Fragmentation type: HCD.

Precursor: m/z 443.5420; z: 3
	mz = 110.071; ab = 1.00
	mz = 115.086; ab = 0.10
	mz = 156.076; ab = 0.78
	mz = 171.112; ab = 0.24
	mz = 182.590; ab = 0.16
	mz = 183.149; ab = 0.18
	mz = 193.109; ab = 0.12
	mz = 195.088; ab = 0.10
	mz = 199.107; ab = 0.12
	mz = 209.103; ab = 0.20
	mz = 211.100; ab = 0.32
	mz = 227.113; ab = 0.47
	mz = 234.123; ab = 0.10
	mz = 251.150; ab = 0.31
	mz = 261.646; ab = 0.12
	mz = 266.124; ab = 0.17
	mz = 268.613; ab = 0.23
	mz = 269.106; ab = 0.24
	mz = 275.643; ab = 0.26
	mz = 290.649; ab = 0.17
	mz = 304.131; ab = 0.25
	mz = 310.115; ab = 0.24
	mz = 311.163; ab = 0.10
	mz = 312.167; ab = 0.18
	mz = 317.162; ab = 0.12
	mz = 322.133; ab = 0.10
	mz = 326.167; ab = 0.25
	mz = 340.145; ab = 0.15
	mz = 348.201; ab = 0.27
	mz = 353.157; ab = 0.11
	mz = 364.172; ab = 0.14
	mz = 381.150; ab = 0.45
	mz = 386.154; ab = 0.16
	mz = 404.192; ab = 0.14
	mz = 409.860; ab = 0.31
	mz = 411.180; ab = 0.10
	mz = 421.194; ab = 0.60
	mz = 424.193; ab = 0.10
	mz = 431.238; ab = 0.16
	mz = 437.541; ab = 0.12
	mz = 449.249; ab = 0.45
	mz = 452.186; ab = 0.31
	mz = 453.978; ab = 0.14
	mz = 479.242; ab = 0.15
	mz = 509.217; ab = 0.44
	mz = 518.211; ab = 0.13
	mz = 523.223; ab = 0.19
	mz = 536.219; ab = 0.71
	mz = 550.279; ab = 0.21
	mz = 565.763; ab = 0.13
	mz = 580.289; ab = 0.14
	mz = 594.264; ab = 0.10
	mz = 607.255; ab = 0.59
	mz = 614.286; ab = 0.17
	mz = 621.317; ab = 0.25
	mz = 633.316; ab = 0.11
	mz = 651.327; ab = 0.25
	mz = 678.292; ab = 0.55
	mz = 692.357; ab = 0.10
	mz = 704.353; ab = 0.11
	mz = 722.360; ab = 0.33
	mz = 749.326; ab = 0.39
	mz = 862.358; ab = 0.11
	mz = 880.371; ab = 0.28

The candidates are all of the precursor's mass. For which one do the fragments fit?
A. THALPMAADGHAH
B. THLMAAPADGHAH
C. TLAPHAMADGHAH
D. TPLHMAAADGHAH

Candidate D: TPLHMAAADGHAH. b and y ions matched: 15 for A, 12 for B, 12 for C and 23 for D.

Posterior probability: 99%
What each peak is:
mz,ion
156.076,y1+ +H
227.113,y2+ +A
364.172,y3+ +H
182.590,y3++
421.194,y4+ +G
211.100,y4++
536.219,y5+ +D
268.613,y5++
607.255,y6+ +A
304.131,y6++
678.292,y7+ +A
749.326,y8+ +A
880.371,y9+ +M
509.217,y10++ +H
565.763,y11++ +L
614.286,y12++ +P
409.860,y12+++
199.107,b2+ +TP
449.249,b4+ +LH
580.289,b5+ +M
290.649,b5++
651.327,b6+ +A
326.167,b6++
722.360,b7+ +A
209.103,y2-H2O+
518.211,y5-H2O+
862.358,y9-H2O+
431.238,b4-H2O+
633.316,b6-H2O+
317.162,b6-H2O++
704.353,b7-H2O+
171.112,a2+
437.541,p-H2O+++
195.088,internal-GH
251.150,internal-LH
266.124,internal-GHA
269.106,internal-HM
310.115,internal-DGH
340.145,internal-HMA
348.201,internal-PLH
381.150,internal-ADGH
411.180,internal-HMAA
479.242,internal-PLHM
550.279,internal-PLHMA
621.317,internal-PLHMAA
110.071,imm H